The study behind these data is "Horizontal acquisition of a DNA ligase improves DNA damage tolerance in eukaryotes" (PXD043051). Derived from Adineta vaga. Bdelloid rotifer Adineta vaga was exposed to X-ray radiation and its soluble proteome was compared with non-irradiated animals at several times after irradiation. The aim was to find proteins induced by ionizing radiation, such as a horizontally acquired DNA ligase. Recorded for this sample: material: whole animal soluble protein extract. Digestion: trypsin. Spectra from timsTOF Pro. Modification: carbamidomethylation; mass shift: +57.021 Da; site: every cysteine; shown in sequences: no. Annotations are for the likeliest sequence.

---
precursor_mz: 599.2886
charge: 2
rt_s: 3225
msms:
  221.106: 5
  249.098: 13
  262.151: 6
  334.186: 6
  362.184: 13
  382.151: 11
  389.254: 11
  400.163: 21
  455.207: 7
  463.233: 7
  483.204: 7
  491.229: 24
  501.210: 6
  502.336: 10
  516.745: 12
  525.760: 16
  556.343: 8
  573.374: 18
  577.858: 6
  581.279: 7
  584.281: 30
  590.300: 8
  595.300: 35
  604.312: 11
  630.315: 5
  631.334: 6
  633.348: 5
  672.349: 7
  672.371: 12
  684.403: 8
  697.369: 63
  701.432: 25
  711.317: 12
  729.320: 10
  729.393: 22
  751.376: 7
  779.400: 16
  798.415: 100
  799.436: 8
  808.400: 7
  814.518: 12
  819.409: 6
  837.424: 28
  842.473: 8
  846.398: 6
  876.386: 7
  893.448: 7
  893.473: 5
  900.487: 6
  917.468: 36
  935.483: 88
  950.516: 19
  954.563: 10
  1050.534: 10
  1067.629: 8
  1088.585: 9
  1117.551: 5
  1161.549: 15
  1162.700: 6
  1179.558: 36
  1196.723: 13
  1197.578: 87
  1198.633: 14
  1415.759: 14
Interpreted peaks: 483.204 [b4-H2O] | 501.210 [b4] | 516.745 [y8-H2O++] | 525.760 [y8++] | 584.281 [y4] | 697.369 [y5] | 711.317 [b6-H2O] | 729.320 [b6] | 876.386 [b7] | 1197.578 [prec]
Suggested sequence: FEHSIDFFR
Certainty: high
Precursor error: +1.0 ppm; Matched intensity: 23%; Cleavages seen: 5 of 8; Residues whose order the peaks leave open: E2-S4, F8-R9